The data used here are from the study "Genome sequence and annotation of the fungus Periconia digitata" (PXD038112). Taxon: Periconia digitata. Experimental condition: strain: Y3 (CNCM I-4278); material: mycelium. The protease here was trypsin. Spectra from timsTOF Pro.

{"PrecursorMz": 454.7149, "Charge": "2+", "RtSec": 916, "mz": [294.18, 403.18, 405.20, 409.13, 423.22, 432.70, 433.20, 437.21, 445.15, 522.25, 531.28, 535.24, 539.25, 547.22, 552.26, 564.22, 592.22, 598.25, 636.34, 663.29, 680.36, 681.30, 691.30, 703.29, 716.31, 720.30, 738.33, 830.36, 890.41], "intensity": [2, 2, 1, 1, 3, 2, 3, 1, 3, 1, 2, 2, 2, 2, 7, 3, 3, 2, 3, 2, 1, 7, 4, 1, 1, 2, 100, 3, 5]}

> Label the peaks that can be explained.
y2 +FK = 294.18; y3 +E = 423.22; y4 +E = 552.26; y5 +E = 681.30; y6 +G = 738.33; y5-H2O = 663.29; GEEE internal = 445.15

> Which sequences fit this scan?
#1 GLGEEEFK (99%)

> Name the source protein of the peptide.
Serine hydroxymethyltransferase (PDIGIT_LOCUS11891, A0A9W4UPI5), residues 404 to 411.

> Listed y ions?
y2, y3, y4, y5 and y6.

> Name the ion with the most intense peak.
That peak, m/z 738.33, is y6: the last 6 residues (GEEEFK), charge 1+.